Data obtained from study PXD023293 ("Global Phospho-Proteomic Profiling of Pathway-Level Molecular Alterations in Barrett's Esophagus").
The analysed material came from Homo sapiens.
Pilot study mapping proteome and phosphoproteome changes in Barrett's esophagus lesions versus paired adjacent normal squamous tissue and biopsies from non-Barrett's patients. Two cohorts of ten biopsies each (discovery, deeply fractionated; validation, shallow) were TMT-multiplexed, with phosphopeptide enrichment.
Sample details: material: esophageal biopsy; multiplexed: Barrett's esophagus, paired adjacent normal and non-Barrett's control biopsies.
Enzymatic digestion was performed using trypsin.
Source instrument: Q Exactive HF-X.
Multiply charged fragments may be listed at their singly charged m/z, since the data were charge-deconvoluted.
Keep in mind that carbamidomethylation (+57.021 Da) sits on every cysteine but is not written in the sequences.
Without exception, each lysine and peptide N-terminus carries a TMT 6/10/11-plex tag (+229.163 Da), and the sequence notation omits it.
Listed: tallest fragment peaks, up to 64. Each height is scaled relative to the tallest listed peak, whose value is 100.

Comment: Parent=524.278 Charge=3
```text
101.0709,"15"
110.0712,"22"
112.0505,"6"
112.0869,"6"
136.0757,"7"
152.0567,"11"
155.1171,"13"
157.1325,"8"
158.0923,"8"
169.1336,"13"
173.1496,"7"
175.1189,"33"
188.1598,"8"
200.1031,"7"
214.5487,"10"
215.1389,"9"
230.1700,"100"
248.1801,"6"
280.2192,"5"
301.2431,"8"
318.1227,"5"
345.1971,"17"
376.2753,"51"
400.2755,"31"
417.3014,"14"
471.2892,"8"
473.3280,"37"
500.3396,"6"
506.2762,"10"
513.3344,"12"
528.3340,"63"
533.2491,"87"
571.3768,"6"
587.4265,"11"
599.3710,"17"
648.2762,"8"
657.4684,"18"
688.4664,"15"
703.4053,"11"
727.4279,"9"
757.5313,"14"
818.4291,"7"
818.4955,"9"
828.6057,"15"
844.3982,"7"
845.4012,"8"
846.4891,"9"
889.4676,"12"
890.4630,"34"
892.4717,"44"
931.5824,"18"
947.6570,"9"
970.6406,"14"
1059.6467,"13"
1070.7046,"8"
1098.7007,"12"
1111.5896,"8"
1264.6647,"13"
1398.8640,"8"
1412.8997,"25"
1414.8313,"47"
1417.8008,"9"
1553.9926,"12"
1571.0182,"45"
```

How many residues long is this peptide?
Residue count: 12.

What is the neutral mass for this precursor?
It is 1569.812 Da, since (m/z − 1.00728) × 3 gives that value.

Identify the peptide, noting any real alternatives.
VAQAQPVDPTCR (confidence 99%)

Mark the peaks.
{"y1": 175.1189, "y4": 533.2491, "y5": 648.2762, "y7": 844.3982, "b2": 400.2755, "b3": 528.3340, "b4": 599.3710, "b5": 727.4279, "y1-NH3": 158.0923, "y2-NH3": 318.1227, "a1": 301.2431, "a3": 500.3396, "a4": 571.3768, "imm Q": 101.0709, "imm R-NH3": 112.0869, "whole tag": 230.1700}